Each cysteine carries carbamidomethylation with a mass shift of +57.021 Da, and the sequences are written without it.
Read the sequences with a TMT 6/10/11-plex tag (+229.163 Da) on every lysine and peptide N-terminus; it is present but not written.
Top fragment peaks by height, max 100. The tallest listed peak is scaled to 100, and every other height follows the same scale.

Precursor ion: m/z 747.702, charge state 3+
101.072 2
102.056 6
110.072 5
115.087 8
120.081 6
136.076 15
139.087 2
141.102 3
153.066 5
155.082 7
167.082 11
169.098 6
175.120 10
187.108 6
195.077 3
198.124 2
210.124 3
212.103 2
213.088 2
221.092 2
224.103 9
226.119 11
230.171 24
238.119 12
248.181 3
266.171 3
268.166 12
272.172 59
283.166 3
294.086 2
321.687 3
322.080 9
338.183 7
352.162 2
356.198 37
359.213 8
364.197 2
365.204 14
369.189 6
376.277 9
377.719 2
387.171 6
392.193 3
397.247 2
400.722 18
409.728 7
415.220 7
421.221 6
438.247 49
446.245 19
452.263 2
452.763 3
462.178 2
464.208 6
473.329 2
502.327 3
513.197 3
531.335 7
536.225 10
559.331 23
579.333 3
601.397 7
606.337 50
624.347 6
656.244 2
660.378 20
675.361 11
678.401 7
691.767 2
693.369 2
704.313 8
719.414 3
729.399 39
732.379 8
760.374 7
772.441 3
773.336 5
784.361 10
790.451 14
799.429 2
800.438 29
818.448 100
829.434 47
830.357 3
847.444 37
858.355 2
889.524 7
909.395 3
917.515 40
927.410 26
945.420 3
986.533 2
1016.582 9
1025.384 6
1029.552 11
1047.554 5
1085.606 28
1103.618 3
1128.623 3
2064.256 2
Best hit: ESITSAVVSLPGS[Phospho]PAPS[Phospho]PR, 0.99
PTMs: phosphorylation on S13 and phosphorylation on S17 | Molecular formula: C88[13C]4H156N23[15N]O36P2 | Calculated mass: 2240.0694 Da | Intensity explained: 60% | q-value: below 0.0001 | Protein match: Formin-2 (Fmn2, Q9JL04) | Protein positions: 365-383 | Species: Mus musculus | Measured neutral mass: 2240.084 Da | Stretches of unproven order: S5-A6, P11-S13, P14-A15, P16-S17
Fragment annotation:
  175.120 y1
  272.172 y2
  536.225 y4
  704.313 y6
  1025.384 y9
  513.197 y9++
  359.213 b1
  446.245 b2
  559.331 b3
  660.378 b4
  818.448 b6
  917.515 b7
  1016.582 b8
  1103.618 b9
  438.247 y4-H3PO4
  606.337 y6-H3PO4
  773.336 y7-H3PO4
  387.171 y7-H3PO4++
  830.357 y8-H3PO4
  927.410 y9-H3PO4
  464.208 y9-H3PO4++
  729.399 b5-H2O
  800.438 b6-H2O
  1085.606 b9-H2O
  531.335 a3
  790.451 a6
  889.524 a7
  141.102 int(PA-CO)
  155.082 int(PG)
  169.098 int(PA)
  187.108 int(VS)
  268.166 int(LPG)
  322.080 int(PGS[Phospho])
  397.247 int(VSLP)
  102.056 E immonium
  230.171 intact tag

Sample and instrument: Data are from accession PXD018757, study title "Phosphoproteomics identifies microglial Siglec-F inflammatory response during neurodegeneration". Organism of origin: Mus musculus. Experimental condition: method: TMT labelled, phosphopeptide enrichment, LC-MS/MS. Digestion: trypsin. Note that fragmentation was by HCD.